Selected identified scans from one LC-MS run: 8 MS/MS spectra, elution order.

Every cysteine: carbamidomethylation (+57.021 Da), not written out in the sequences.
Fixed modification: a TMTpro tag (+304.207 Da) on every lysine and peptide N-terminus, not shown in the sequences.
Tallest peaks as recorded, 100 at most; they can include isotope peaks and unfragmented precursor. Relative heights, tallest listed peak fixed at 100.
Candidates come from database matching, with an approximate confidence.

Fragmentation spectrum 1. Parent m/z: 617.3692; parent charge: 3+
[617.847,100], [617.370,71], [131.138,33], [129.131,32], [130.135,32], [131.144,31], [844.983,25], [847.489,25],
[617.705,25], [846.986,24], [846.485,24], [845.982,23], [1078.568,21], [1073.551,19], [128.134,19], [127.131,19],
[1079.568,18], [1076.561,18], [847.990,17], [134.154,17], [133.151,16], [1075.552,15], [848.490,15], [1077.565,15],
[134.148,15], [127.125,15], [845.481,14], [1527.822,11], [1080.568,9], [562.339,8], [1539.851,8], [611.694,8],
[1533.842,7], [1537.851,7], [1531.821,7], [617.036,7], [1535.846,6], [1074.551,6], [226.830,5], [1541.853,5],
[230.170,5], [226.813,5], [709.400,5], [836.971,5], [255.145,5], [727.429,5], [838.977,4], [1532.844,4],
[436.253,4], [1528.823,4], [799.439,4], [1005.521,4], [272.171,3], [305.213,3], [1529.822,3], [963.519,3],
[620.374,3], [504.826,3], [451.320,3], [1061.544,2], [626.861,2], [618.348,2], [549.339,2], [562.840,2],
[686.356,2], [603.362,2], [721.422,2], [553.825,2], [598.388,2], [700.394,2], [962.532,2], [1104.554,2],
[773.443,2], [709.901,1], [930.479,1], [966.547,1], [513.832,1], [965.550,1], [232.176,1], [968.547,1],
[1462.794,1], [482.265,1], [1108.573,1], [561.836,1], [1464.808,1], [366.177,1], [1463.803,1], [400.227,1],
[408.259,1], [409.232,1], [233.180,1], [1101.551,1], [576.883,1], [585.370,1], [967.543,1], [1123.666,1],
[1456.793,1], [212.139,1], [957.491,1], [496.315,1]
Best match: KRDDEFK (90%)
Mass error: -1.2 ppm; Species: Bdellovibrio bacteriovorus; Residues the ladder does not order: K1-R2
Interpreted peaks: y1 451.320; y2 598.388; y3 727.429; y5 957.491; b3 2+ 504.826; b4 1123.666; b4 2+ 562.339; b5 2+ 626.861; b6 2+ 700.394; b3-NH3 2+ 496.315; b4-NH3 2+ 553.825; p-NH3 3+ 611.694; p 3+ 617.370; cleaved tag 305.213; reporter 127.125; reporter 127.131; reporter 128.134; reporter 129.131; reporter 130.135; reporter 131.138; reporter 131.144; reporter 133.151; reporter 134.148; reporter 134.154; b4 2+ 13C 562.840; p 3+ 13C 617.705

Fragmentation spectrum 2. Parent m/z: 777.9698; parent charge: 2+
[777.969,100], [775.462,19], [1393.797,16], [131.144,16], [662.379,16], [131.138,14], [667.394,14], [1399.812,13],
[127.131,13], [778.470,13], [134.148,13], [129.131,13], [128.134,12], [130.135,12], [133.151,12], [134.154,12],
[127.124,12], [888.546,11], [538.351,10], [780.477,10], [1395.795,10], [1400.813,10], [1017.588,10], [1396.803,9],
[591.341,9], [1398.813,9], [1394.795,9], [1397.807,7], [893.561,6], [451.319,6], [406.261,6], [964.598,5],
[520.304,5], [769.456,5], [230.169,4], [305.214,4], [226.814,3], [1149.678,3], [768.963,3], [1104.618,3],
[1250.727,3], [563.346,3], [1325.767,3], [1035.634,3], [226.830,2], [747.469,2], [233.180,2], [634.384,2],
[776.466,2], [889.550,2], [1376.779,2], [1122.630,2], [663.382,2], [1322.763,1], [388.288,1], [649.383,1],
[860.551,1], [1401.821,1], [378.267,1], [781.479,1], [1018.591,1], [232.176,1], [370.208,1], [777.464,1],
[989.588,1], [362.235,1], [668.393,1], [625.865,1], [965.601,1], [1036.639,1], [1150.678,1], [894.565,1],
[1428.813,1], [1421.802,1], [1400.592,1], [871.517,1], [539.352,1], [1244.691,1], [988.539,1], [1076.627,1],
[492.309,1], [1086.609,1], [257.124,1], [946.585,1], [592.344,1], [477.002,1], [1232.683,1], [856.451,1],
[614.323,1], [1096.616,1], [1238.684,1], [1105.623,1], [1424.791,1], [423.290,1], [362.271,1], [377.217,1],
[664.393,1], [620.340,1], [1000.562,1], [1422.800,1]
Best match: TNAALIESK (99%)
Mass error: -1.5 ppm; Species: Bdellovibrio bacteriovorus; Residues the ladder does not order: none
Interpreted peaks: y1 451.319; y2 538.351; y3 667.394; y4 780.477; y5 893.561; y6 964.598; y7 1035.634; y8 1149.678; b1 406.261; b2 520.304; b3 591.341; b4 662.379; b5 775.462; b6 888.546; b7 1017.588; b8 1104.618; y3-H2O 649.383; y6-H2O 946.585; b6-NH3 871.517; b7-NH3 1000.562; b8-H2O 1086.609; a1 378.267; a2 492.309; a3 563.346; a4 634.384; a5 747.469; a6 860.551; a7 989.588; a8 1076.627; p-H2O 2+ 768.963; p-NH3 2+ 769.456; p 2+ 777.969; int NAA 257.124; int NAAL 370.208; cleaved tag 305.214; reporter 127.124; reporter 127.131; reporter 128.134; reporter 129.131; reporter 130.135; reporter 131.138; reporter 131.144; reporter 133.151; reporter 134.148; reporter 134.154; y2 13C 539.352; b3 13C 592.344; b4 13C 663.382; y3 13C 668.393; b5 13C 776.466; b5 13C2 777.464; p 2+ 13C 778.470; y4 13C 781.479; b6 13C 889.550; y5 13C 894.565; y6 13C 965.601; b7 13C 1018.591; y7 13C 1036.639; b8 13C 1105.623; y8 13C 1150.678

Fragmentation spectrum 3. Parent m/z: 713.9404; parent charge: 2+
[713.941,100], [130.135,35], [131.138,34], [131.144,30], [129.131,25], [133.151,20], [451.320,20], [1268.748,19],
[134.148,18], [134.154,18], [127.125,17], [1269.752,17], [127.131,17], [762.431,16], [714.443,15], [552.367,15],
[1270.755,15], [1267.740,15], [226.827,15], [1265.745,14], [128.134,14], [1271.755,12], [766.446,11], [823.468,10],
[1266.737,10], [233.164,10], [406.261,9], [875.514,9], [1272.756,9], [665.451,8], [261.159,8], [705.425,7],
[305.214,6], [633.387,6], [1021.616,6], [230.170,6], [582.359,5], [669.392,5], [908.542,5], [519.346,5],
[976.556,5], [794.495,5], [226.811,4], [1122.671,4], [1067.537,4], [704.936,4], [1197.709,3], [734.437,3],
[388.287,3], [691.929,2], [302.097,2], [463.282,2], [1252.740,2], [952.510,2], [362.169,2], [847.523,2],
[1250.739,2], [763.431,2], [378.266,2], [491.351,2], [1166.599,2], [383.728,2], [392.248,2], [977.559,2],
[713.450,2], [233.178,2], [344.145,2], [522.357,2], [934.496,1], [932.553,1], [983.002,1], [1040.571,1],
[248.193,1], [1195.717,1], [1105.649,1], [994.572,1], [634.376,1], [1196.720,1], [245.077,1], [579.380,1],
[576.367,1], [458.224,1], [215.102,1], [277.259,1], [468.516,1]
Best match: TLNEITK (99%)
Mass error: -1.8 ppm; Species: Bdellovibrio bacteriovorus; Residues the ladder does not order: none
Interpreted peaks: y1 451.320; y2 552.367; y3 665.451; y4 794.495; y5 908.542; y6 1021.616; b1 406.261; b2 519.346; b3 633.387; b4 762.431; b5 875.514; b6 976.556; a1 378.266; a2 491.351; a4 734.437; a5 847.523; p-H2O 2+ 704.936; p-NH3 2+ 705.425; p 2+ 713.941; int NEIT 458.224; cleaved tag 305.214; reporter 127.125; reporter 127.131; reporter 128.134; reporter 129.131; reporter 130.135; reporter 131.138; reporter 131.144; reporter 133.151; reporter 134.148; reporter 134.154; p 2+ 13C 714.443; b4 13C 763.431; b6 13C 977.559

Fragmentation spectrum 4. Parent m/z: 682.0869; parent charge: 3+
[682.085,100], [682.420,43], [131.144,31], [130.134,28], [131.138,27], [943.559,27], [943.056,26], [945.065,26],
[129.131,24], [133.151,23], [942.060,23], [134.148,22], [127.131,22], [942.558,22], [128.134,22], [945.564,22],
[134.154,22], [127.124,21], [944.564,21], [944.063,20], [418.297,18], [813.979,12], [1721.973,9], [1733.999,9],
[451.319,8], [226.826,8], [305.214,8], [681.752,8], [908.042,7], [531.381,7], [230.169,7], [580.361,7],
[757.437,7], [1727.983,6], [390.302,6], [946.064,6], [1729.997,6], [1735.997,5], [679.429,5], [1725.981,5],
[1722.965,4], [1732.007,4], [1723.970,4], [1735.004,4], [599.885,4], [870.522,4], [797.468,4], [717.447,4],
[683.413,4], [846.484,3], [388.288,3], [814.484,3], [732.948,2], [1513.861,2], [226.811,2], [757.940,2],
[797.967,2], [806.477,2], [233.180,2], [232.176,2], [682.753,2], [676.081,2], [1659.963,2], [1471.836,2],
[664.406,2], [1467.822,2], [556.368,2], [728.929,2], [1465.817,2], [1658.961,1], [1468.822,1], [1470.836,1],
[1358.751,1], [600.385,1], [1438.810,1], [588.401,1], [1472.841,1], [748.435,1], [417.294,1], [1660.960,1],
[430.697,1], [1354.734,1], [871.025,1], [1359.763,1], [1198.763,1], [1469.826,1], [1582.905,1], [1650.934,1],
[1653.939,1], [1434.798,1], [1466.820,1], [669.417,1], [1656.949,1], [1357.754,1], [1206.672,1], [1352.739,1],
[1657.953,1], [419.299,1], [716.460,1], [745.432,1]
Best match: IIGEESKVEK (99%)
Mass error: -0.4 ppm; Species: Bdellovibrio bacteriovorus; Residues the ladder does not order: none
Interpreted peaks: y1 451.319; y2 580.361; y3 679.429; y4 2+ 556.368; y5 1198.763; y5 2+ 599.885; y6 2+ 664.406; y7 2+ 728.929; y8 1513.861; y8 2+ 757.437; y9 2+ 813.979; b1 418.297; b2 531.381; b3 588.401; b4 717.447; b5 846.484; b8 2+ 732.948; b9 2+ 797.468; y8-H2O 2+ 748.435; a1 390.302; p-H2O 3+ 676.081; p 3+ 682.085; cleaved tag 305.214; reporter 127.124; reporter 127.131; reporter 128.134; reporter 129.131; reporter 130.134; reporter 131.138; reporter 131.144; reporter 133.151; reporter 134.148; reporter 134.154; b1 13C 419.299; y5 2+ 13C 600.385; p 3+ 13C 682.420; p 3+ 13C2 682.753; y8 2+ 13C 757.940; b9 2+ 13C 797.967; y9 2+ 13C 814.484

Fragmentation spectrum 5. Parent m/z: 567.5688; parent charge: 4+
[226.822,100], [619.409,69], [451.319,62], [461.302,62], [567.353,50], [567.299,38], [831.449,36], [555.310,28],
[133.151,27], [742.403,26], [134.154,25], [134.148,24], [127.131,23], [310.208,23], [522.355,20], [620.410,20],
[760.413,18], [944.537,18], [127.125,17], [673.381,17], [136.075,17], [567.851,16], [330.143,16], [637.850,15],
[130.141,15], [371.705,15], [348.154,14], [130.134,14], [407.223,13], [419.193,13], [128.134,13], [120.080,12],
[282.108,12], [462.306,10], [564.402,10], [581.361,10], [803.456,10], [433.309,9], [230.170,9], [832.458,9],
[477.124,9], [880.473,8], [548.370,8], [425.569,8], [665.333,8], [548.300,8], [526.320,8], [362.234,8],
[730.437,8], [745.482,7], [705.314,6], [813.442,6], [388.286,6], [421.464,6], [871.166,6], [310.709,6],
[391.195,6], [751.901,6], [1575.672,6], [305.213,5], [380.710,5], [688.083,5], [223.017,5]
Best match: GVPDSALPSYASAQPAK (99%)
Mass error: +0.3 ppm; Species: Bdellovibrio bacteriovorus; Residues the ladder does not order: P3-D4, P8-Q14
Interpreted peaks: y1 451.319; y2 522.355; y3 619.409; y3 2+ 310.208; b1 362.234; b2 461.302; b4 673.381; b5 760.413; b6 831.449; b7 944.537; y4-NH3 730.437; b5-H2O 742.403; b6-H2O 813.442; a2 433.309; a6 803.456; int PSY-H2O 330.143; int PSY 348.154; int PSYA 419.193; immonium Y 136.075; cleaved tag 305.213; reporter 127.125; reporter 127.131; reporter 128.134; reporter 130.134; reporter 130.141; reporter 133.151; reporter 134.148; reporter 134.154; y3 2+ 13C 310.709; b2 13C 462.306; y3 13C 620.410; b6 13C 832.458

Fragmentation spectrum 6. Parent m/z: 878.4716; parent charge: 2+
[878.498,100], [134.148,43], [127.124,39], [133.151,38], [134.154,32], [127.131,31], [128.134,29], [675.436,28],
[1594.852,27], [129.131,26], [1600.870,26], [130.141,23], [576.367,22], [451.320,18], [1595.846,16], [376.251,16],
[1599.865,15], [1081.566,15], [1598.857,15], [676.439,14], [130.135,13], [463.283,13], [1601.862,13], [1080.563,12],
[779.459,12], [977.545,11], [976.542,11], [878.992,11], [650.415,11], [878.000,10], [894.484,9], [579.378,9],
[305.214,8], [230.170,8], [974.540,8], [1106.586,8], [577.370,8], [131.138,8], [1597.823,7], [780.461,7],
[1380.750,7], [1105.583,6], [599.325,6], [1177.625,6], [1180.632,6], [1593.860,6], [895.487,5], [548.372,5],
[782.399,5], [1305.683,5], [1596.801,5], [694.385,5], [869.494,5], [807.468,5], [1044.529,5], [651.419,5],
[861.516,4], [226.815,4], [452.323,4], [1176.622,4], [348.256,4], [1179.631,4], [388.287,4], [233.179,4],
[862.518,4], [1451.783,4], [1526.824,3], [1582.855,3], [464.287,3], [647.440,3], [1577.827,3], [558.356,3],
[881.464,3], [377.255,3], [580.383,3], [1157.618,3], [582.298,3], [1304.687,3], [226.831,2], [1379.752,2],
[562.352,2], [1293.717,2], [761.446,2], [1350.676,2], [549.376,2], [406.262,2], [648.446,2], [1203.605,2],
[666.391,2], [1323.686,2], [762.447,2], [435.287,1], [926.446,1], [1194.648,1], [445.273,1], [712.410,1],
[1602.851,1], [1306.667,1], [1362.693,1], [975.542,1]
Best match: TFNDVYIPNVNR (90%)
Mass error: +0.6 ppm; Species: Bdellovibrio bacteriovorus; Residues the ladder does not order: N3-D4, P8-R12
Interpreted peaks: y5 599.325; y6 712.410; y8 974.540; y10 1203.605; y11 1350.676; b1 406.262; b4 782.399; b5 881.464; b6 1044.529; b7 1157.618; y5-NH3 582.298; cleaved tag 305.214; reporter 127.124; reporter 127.131; reporter 128.134; reporter 129.131; reporter 130.135; reporter 130.141; reporter 131.138; reporter 133.151; reporter 134.148; reporter 134.154; y8 13C 975.542
Looks chimeric with: ASLVWDEAQK/2 at m/z 878.00, with y1 451.320; b2 463.283; b3 576.367; y2 579.378; y3 650.415; b4 675.436; y4 779.459; b5 861.516; y5 894.484; b6 976.542; y6 1080.563; b7 1105.583; b8 1176.622; y7 1179.631; b9 1304.687; y9 1379.752

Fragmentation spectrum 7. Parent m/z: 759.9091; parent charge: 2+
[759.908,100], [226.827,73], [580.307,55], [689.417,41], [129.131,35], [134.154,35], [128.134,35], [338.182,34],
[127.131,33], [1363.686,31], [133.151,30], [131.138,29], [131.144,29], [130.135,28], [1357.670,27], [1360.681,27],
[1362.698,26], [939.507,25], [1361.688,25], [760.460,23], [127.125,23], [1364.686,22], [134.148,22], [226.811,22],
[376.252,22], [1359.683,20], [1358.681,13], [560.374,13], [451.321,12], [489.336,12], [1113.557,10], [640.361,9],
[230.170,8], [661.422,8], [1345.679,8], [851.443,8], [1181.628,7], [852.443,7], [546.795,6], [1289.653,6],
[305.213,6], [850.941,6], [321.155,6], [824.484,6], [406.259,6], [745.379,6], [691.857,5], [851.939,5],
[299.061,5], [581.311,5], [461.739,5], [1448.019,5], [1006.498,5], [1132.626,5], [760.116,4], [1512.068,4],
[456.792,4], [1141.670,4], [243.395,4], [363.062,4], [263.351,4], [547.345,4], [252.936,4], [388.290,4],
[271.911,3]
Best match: TSFIADLEYR (98%)
Mass error: -0.9 ppm; Species: Bdellovibrio bacteriovorus; Residues the ladder does not order: S2-F3, I4-A5, L7-E8, Y9-R10
Interpreted peaks: y2 338.182; y4 580.307; y9 1113.557; b1 406.259; b3 640.361; b5 824.484; b6 939.507; b8 1181.628; y2-NH3 321.155; p 2+ 759.908; cleaved tag 305.213; reporter 127.125; reporter 127.131; reporter 128.134; reporter 129.131; reporter 130.135; reporter 131.138; reporter 131.144; reporter 133.151; reporter 134.148; reporter 134.154; y4 13C 581.311

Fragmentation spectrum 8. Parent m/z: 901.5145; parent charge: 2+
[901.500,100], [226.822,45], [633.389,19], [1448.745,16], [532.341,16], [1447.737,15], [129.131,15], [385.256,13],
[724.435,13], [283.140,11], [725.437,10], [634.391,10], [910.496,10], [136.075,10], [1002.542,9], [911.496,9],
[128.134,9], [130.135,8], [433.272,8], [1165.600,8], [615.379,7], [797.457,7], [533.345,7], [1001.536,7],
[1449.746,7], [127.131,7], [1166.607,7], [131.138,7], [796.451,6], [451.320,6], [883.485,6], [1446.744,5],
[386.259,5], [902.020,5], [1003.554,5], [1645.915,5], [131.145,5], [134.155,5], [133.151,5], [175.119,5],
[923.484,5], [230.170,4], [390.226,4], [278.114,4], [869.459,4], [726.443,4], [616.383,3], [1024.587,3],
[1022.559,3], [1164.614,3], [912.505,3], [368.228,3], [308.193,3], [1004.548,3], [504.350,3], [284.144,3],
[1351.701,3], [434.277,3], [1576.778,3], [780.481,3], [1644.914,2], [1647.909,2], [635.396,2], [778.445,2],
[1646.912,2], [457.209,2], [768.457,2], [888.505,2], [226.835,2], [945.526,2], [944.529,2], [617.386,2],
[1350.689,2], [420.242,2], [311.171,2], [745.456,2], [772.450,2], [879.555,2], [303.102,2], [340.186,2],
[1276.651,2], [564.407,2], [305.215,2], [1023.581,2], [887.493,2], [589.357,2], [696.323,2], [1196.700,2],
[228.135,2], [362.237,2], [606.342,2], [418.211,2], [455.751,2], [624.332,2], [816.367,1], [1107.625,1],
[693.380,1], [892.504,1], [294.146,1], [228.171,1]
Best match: DSVSMVVSELK (90%)
Mass error: -0.4 ppm; Species: Bdellovibrio bacteriovorus; Residues the ladder does not order: S2-V3, M5-V6, S8-E9
Interpreted peaks: y1 451.320; y2 564.407; y4 780.481; y5 879.555; y8 1196.700; b1 420.242; b3 606.342; b4 693.380; b6 923.484; b7 1022.559; b10 1351.701; p-H2O 2+ 892.504; cleaved tag 305.215; reporter 127.131; reporter 128.134; reporter 129.131; reporter 130.135; reporter 131.138; reporter 131.145; reporter 133.151; reporter 134.155

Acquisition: Organism: Bdellovibrio bacteriovorus HD100. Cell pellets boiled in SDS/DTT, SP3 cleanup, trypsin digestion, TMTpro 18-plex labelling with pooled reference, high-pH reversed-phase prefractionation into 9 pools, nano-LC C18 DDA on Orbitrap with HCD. The digesting enzyme was trypsin. Instrument for these spectra: Orbitrap Fusion Lumos.